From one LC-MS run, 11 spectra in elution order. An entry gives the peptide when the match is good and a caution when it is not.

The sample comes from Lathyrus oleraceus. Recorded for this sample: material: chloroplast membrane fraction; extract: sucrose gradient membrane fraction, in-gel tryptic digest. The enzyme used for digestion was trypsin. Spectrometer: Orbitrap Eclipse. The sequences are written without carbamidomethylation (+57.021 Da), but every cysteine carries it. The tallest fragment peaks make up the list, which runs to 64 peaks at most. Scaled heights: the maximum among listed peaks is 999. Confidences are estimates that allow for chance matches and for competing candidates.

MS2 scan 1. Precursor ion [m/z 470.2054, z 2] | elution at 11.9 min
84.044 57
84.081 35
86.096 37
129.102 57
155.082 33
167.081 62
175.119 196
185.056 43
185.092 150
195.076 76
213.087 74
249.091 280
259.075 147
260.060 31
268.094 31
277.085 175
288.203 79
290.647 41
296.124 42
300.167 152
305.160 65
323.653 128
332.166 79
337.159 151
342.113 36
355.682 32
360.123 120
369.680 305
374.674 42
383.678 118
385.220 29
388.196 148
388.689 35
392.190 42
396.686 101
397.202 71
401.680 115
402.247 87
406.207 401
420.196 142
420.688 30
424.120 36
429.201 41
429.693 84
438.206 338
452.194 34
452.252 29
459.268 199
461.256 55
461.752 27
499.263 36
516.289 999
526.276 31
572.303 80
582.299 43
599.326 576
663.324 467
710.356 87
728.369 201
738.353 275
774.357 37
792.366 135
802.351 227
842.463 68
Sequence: M[Oxidation]EM[Oxidation]GGNLR
Match probability: 99%
Marked peaks:
84.044 57 immonium E-H2O
84.081 35 n/a
86.096 37 immonium L/I
129.102 57 n/a
155.082 33 n/a
167.081 62 n/a
175.119 196 y1
185.056 43 n/a
185.092 150 n/a
195.076 76 n/a
213.087 74 b2-CH4SO
249.091 280 a2
259.075 147 b2-H2O
260.060 31 n/a
268.094 31 n/a
277.085 175 b2
288.203 79 y2
290.647 41 n/a
296.124 42 n/a
300.167 152 y6-CH4SO++
305.160 65 n/a
323.653 128 y6-NH3++
332.166 79 y6++
337.159 151 n/a
342.113 36 n/a
355.682 32 n/a
360.123 120 b3-CH4SO
369.680 305 n/a
374.674 42 n/a
383.678 118 n/a
385.220 29 y3-NH3
388.196 148 n/a
388.689 35 n/a
392.190 42 n/a
396.686 101 y7++
397.202 71 n/a
401.680 115 n/a
402.247 87 y3
406.207 401 n/a
420.196 142 n/a
420.688 30 n/a
424.120 36 b3
429.201 41 n/a
429.693 84 n/a
438.206 338 p-CH4SO++
452.194 34 n/a
452.252 29 n/a
459.268 199 y4
461.256 55 n/a
461.752 27 n/a
499.263 36 y5-NH3
516.289 999 y5
526.276 31 n/a
572.303 80 n/a
582.299 43 n/a
599.326 576 y6-CH4SO
663.324 467 y6
710.356 87 n/a
728.369 201 y7-CH4SO
738.353 275 n/a
774.357 37 y7-H2O
792.366 135 y7
802.351 227 n/a
842.463 68 n/a

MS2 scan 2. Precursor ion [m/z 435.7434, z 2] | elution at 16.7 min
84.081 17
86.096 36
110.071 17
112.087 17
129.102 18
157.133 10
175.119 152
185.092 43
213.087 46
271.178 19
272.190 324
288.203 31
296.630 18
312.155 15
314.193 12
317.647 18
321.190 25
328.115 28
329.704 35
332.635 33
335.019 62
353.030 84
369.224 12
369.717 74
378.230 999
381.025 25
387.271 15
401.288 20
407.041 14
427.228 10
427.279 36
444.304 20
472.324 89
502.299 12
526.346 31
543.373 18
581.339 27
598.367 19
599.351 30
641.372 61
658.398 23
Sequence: DPDVLRR
Match probability: 98%
Marked peaks:
84.081 17 n/a
86.096 36 immonium L/I
110.071 17 n/a
112.087 17 immonium R-NH3
129.102 18 n/a
157.133 10 n/a
175.119 152 y1
185.092 43 a2
213.087 46 b2
271.178 19 n/a
272.190 324 y4++
288.203 31 n/a
296.630 18 n/a
312.155 15 internal PDV
314.193 12 y2-NH3
317.647 18 n/a
321.190 25 y5-NH3++
328.115 28 b3
329.704 35 y5++
332.635 33 n/a
335.019 62 n/a
353.030 84 n/a
369.224 12 y6-H2O++
369.717 74 y6-NH3++
378.230 999 y6++
381.025 25 n/a
387.271 15 n/a
401.288 20 n/a
407.041 14 n/a
427.228 10 p-NH3++
427.279 36 y3-NH3
444.304 20 y3
472.324 89 n/a
502.299 12 n/a
526.346 31 y4-NH3
543.373 18 y4
581.339 27 internal PDVLR
598.367 19 n/a
599.351 30 n/a
641.372 61 y5-NH3
658.398 23 y5

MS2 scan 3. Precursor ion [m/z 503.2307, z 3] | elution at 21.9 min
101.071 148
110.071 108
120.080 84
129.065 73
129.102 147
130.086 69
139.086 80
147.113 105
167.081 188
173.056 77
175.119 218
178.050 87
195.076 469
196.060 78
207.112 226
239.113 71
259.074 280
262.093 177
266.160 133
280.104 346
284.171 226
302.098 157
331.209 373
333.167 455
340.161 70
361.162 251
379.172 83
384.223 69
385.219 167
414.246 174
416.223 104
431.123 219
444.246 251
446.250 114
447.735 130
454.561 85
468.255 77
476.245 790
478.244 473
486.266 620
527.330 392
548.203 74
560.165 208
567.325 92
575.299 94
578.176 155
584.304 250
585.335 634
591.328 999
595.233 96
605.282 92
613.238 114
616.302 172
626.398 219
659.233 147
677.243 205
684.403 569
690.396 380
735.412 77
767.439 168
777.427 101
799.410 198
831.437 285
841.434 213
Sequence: EM[Oxidation]GDEVM[Oxidation]VVTTHK
Match probability: 99%
Marked peaks:
101.071 148 n/a
110.071 108 immonium H
120.080 84 n/a
129.065 73 n/a
129.102 147 y1-H2O
130.086 69 y1-NH3
139.086 80 n/a
147.113 105 y1
167.081 188 n/a
173.056 77 n/a
175.119 218 n/a
178.050 87 n/a
195.076 469 n/a
196.060 78 n/a
207.112 226 n/a
239.113 71 n/a
259.074 280 b2-H2O
262.093 177 n/a
266.160 133 y2-H2O
280.104 346 n/a
284.171 226 y2
302.098 157 internal GDE
331.209 373 n/a
333.167 455 n/a
340.161 70 internal TTH
361.162 251 n/a
379.172 83 n/a
384.223 69 y7-CH4SO++
385.219 167 y3
414.246 174 n/a
416.223 104 y7++
431.123 219 b4-H2O
444.246 251 n/a
446.250 114 n/a
447.735 130 n/a
454.561 85 n/a
468.255 77 y4-H2O
476.245 790 n/a
478.244 473 n/a
486.266 620 y4
527.330 392 n/a
548.203 74 n/a
560.165 208 b5-H2O
567.325 92 y5-H2O
575.299 94 n/a
578.176 155 b5
584.304 250 y11-CH4SO++
585.335 634 y5
591.328 999 n/a
595.233 96 n/a
605.282 92 n/a
613.238 114 n/a
616.302 172 y11++
626.398 219 n/a
659.233 147 b6-H2O
677.243 205 b6
684.403 569 y6
690.396 380 n/a
735.412 77 n/a
767.439 168 y7-CH4SO
777.427 101 n/a
799.410 198 n/a
831.437 285 y7
841.434 213 n/a

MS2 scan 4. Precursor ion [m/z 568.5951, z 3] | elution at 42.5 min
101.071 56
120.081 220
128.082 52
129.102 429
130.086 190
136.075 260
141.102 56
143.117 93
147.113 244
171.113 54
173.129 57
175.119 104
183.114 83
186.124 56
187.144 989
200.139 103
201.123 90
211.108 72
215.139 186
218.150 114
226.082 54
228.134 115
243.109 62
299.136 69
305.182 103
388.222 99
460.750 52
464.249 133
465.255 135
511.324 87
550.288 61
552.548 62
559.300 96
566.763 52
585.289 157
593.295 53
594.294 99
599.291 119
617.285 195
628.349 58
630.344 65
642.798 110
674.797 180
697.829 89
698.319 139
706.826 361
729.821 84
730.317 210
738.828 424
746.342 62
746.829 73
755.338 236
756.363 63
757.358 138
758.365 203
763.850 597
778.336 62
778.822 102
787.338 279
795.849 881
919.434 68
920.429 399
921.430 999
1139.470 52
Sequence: INQDTDRDFFM[Oxidation]SAK
Match probability: 99%
Marked peaks:
101.071 56 immonium Q
120.081 220 immonium F
128.082 52 n/a
129.102 429 y1-H2O
130.086 190 y1-NH3
136.075 260 n/a
141.102 56 n/a
143.117 93 n/a
147.113 244 y1
171.113 54 n/a
173.129 57 n/a
175.119 104 n/a
183.114 83 n/a
186.124 56 n/a
187.144 989 n/a
200.139 103 a2
201.123 90 y2-NH3
211.108 72 b2-NH3
215.139 186 n/a
218.150 114 y2
226.082 54 n/a
228.134 115 b2
243.109 62 n/a
299.136 69 n/a
305.182 103 y3
388.222 99 y4-CH4SO
460.750 52 n/a
464.249 133 n/a
465.255 135 n/a
511.324 87 n/a
550.288 61 n/a
552.548 62 n/a
559.300 96 n/a
566.763 52 y9++
585.289 157 y10-CH4SO++
593.295 53 n/a
594.294 99 n/a
599.291 119 y5
617.285 195 y10++
628.349 58 n/a
630.344 65 n/a
642.798 110 y11-CH4SO++
674.797 180 y11++
697.829 89 n/a
698.319 139 n/a
706.826 361 y12-CH4SO++
729.821 84 y12-H2O++
730.317 210 y12-NH3++
738.828 424 y12++
746.342 62 y6
746.829 73 n/a
755.338 236 n/a
756.363 63 n/a
757.358 138 n/a
758.365 203 n/a
763.850 597 y13-CH4SO++
778.336 62 n/a
778.822 102 n/a
787.338 279 y13-NH3++
795.849 881 y13++
919.434 68 n/a
920.429 399 n/a
921.430 999 n/a
1139.470 52 n/a

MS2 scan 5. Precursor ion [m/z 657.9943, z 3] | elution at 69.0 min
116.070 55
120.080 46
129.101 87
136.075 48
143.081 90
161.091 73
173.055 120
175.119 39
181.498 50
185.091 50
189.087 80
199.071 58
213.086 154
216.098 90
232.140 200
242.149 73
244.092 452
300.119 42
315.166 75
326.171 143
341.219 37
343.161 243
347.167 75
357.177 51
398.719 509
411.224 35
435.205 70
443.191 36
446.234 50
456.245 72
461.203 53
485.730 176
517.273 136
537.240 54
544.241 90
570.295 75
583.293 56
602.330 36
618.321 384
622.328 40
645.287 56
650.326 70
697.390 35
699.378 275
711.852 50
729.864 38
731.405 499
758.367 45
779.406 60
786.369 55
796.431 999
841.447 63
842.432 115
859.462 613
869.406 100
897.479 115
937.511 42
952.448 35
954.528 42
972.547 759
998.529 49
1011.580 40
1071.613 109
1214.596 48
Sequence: STPDLPFSETTPPNNNIK
Match probability: 90%
Marked peaks:
116.070 55 n/a
120.080 46 immonium F
129.101 87 y1-H2O
136.075 48 n/a
143.081 90 n/a
161.091 73 a2
173.055 120 n/a
175.119 39 n/a
181.498 50 n/a
185.091 50 n/a
189.087 80 b2
199.071 58 n/a
213.086 154 n/a
216.098 90 n/a
232.140 200 n/a
242.149 73 n/a
244.092 452 n/a
300.119 42 n/a
315.166 75 n/a
326.171 143 internal PDL
341.219 37 n/a
343.161 243 n/a
347.167 75 n/a
357.177 51 n/a
398.719 509 y7++
411.224 35 n/a
435.205 70 n/a
443.191 36 n/a
446.234 50 n/a
456.245 72 n/a
461.203 53 internal PFSE
485.730 176 n/a
517.273 136 n/a
537.240 54 internal PPNNN
544.241 90 n/a
570.295 75 internal PDLPF
583.293 56 n/a
602.330 36 y5
618.321 384 n/a
622.328 40 n/a
645.287 56 n/a
650.326 70 internal PPNNNI
697.390 35 n/a
699.378 275 y6
711.852 50 n/a
729.864 38 y13++
731.405 499 n/a
758.367 45 b7
779.406 60 y7-NH3
786.369 55 n/a
796.431 999 y7
841.447 63 n/a
842.432 115 n/a
859.462 613 n/a
869.406 100 n/a
897.479 115 y8
937.511 42 n/a
952.448 35 n/a
954.528 42 n/a
972.547 759 n/a
998.529 49 y9
1011.580 40 n/a
1071.613 109 n/a
1214.596 48 y11
Probable second peptide in the scan: DGAVLQLTAVDGR/2 at m/z 657.86, with b2 173.055, y1 175.119, y2 232.140, b3 244.092, b4 343.161, y3 347.167, y4 446.234, b5 456.245, y5 517.273, y6 618.321, b7 697.390, y7 731.405, y8 859.462, y9 972.547, y10 1071.613

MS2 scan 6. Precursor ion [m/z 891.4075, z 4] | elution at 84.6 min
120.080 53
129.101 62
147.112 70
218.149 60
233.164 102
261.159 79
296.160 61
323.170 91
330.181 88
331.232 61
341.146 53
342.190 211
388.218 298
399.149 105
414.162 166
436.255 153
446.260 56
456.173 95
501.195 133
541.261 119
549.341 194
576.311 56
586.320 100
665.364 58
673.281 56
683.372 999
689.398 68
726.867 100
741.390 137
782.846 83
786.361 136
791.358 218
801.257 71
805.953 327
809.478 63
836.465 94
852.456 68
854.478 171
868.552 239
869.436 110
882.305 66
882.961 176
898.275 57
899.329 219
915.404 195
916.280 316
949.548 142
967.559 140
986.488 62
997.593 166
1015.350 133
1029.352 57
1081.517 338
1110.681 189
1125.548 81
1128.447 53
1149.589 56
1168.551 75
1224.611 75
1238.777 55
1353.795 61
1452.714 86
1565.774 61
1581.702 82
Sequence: IFSAPGPALLPENDDDDDVPSNDSPDGEPPTPSGK
Match probability: 90%
Marked peaks:
120.080 53 immonium F
129.101 62 y1-H2O
147.112 70 y1
218.149 60 n/a
233.164 102 a2
261.159 79 b2
296.160 61 internal PPT
323.170 91 internal APGP
330.181 88 b3-H2O
331.232 61 n/a
341.146 53 internal PEN
342.190 211 y7++
388.218 298 y4
399.149 105 internal PDGE
414.162 166 internal PSND
436.255 153 internal PGPAL
446.260 56 n/a
456.173 95 internal PEND
501.195 133 internal PSNDS
541.261 119 y11++
549.341 194 internal PGPALL
576.311 56 n/a
586.320 100 y6
665.364 58 y7-H2O
673.281 56 n/a
683.372 999 y7
689.398 68 n/a
726.867 100 n/a
741.390 137 b8
782.846 83 y16-NH3++
786.361 136 n/a
791.358 218 y16++
801.257 71 n/a
805.953 327 n/a
809.478 63 n/a
836.465 94 b9-H2O
852.456 68 n/a
854.478 171 b9
868.552 239 n/a
869.436 110 y9
882.305 66 n/a
882.961 176 n/a
898.275 57 n/a
899.329 219 n/a
915.404 195 n/a
916.280 316 n/a
949.548 142 b10-H2O
967.559 140 b10
986.488 62 n/a
997.593 166 n/a
1015.350 133 n/a
1029.352 57 n/a
1081.517 338 y11
1110.681 189 n/a
1125.548 81 n/a
1128.447 53 y22++
1149.589 56 n/a
1168.551 75 y12
1224.611 75 n/a
1238.777 55 n/a
1353.795 61 n/a
1452.714 86 n/a
1565.774 61 n/a
1581.702 82 y16

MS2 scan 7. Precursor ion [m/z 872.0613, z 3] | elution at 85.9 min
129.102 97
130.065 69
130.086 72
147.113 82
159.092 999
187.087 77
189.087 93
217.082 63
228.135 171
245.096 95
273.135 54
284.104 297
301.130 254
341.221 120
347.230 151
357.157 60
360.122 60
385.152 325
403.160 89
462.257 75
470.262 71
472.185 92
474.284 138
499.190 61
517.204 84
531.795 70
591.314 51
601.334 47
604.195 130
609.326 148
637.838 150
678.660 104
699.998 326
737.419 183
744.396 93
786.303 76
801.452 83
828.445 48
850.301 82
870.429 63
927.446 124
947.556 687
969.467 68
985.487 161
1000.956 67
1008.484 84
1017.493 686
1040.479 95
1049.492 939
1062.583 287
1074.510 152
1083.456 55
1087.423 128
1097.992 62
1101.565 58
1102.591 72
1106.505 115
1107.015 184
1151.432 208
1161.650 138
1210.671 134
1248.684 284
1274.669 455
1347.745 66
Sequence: DTWNPM[Oxidation]DEDM[Oxidation]VSVDPIKFDSIK
Match probability: 99%
Marked peaks:
129.102 97 y1-H2O
130.065 69 n/a
130.086 72 y1-NH3
147.113 82 y1
159.092 999 immonium W
187.087 77 n/a
189.087 93 a2
217.082 63 b2
228.135 171 n/a
245.096 95 internal PM[Oxidation]
273.135 54 internal WN-CO
284.104 297 n/a
301.130 254 internal WN
341.221 120 n/a
347.230 151 y3
357.157 60 n/a
360.122 60 internal PM[Oxidation]D
385.152 325 b3-H2O
403.160 89 b3
462.257 75 y4
470.262 71 n/a
472.185 92 n/a
474.284 138 y8++
499.190 61 b4-H2O
517.204 84 b4
531.795 70 y9++
591.314 51 y5-H2O
601.334 47 internal PIKFD
604.195 130 internal PM[Oxidation]DED
609.326 148 y5
637.838 150 n/a
678.660 104 n/a
699.998 326 n/a
737.419 183 y6
744.396 93 n/a
786.303 76 n/a
801.452 83 n/a
828.445 48 n/a
850.301 82 n/a
870.429 63 n/a
927.446 124 y16++
947.556 687 y8
969.467 68 n/a
985.487 161 n/a
1000.956 67 y17++
1008.484 84 n/a
1017.493 686 y18-CH4SO++
1040.479 95 y18-H2O++
1049.492 939 y18++
1062.583 287 y9
1074.510 152 y19-CH4SO++
1083.456 55 n/a
1087.423 128 n/a
1097.992 62 y19-NH3++
1101.565 58 n/a
1102.591 72 n/a
1106.505 115 y19++
1107.015 184 y19++ isotope
1151.432 208 n/a
1161.650 138 y10
1210.671 134 n/a
1248.684 284 y11
1274.669 455 n/a
1347.745 66 y12

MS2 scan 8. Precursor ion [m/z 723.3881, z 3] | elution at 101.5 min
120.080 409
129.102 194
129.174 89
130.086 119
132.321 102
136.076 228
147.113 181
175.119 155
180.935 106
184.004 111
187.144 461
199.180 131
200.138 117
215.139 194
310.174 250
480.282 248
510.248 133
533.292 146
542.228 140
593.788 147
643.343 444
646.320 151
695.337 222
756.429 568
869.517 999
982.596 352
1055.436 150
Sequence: TLTESPSNENLLILYGLYK
Match probability: 90%
Marked peaks:
120.080 409 n/a
129.102 194 y1-H2O
129.174 89 n/a
130.086 119 y1-NH3
132.321 102 n/a
136.076 228 immonium Y
147.113 181 y1
175.119 155 n/a
180.935 106 n/a
184.004 111 n/a
187.144 461 a2
199.180 131 n/a
200.138 117 n/a
215.139 194 b2
310.174 250 y2
480.282 248 y4
510.248 133 n/a
533.292 146 n/a
542.228 140 n/a
593.788 147 n/a
643.343 444 y5
646.320 151 n/a
695.337 222 n/a
756.429 568 y6
869.517 999 y7
982.596 352 y8
1055.436 150 n/a

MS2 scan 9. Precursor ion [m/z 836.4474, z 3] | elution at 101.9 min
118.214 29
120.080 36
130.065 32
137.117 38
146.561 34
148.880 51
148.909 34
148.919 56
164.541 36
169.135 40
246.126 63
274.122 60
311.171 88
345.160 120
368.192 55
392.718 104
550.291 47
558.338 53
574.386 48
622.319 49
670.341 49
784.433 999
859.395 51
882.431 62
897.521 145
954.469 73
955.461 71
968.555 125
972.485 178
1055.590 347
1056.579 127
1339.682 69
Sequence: CLALGENTLPVNGISAIPEQLAAR
Match probability: 90%
Marked peaks:
118.214 29 n/a
120.080 36 n/a
130.065 32 n/a
137.117 38 n/a
146.561 34 n/a
148.880 51 n/a
148.909 34 n/a
148.919 56 n/a
164.541 36 n/a
169.135 40 n/a
246.126 63 a2
274.122 60 b2
311.171 88 internal PVN
345.160 120 b3
368.192 55 internal PVNG
392.718 104 y7++
550.291 47 n/a
558.338 53 y5
574.386 48 n/a
622.319 49 n/a
670.341 49 n/a
784.433 999 y7
859.395 51 b8
882.431 62 n/a
897.521 145 y8
954.469 73 b9-H2O
955.461 71 b9-NH3
968.555 125 y9
972.485 178 b9
1055.590 347 y10
1056.579 127 n/a
1339.682 69 b13

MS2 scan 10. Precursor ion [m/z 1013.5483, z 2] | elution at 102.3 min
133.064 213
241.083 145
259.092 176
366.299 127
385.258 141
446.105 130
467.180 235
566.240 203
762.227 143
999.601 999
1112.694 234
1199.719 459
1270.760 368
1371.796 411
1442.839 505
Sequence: EPEEVATASLPGFTVLPLR
Match probability: 90%
Marked peaks:
133.064 213 n/a
241.083 145 internal EE-H2O
259.092 176 internal EE
366.299 127 n/a
385.258 141 y3
446.105 130 n/a
467.180 235 b4-H2O
566.240 203 n/a
762.227 143 n/a
999.601 999 y9
1112.694 234 y10
1199.719 459 y11
1270.760 368 y12
1371.796 411 y13
1442.839 505 y14

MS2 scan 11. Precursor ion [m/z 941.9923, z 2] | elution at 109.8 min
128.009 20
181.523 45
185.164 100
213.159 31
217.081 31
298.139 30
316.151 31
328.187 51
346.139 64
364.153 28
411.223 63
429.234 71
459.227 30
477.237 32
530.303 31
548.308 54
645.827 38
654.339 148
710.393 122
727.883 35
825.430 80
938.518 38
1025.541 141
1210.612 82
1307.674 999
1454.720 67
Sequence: LVDTFPGQSIDFFGALR
Match probability: 50%
Other candidates: IVDTFPGQSIDFFGALR - 50%
I/L variants: identical fragment masses.
Marked peaks under the best match:
128.009 20 n/a
181.523 45 n/a
185.164 100 a2
213.159 31 b2
217.081 31 internal DT
298.139 30 internal VDT-H2O
316.151 31 internal VDT
328.187 51 b3
346.139 64 internal DTF-H2O
364.153 28 internal DTF
411.223 63 b4-H2O
429.234 71 b4
459.227 30 n/a
477.237 32 n/a
530.303 31 n/a
548.308 54 n/a
645.827 38 y12-NH3++
654.339 148 y12++
710.393 122 y6
727.883 35 y13++
825.430 80 y7
938.518 38 y8
1025.541 141 y9
1210.612 82 y11
1307.674 999 y12
1454.720 67 y13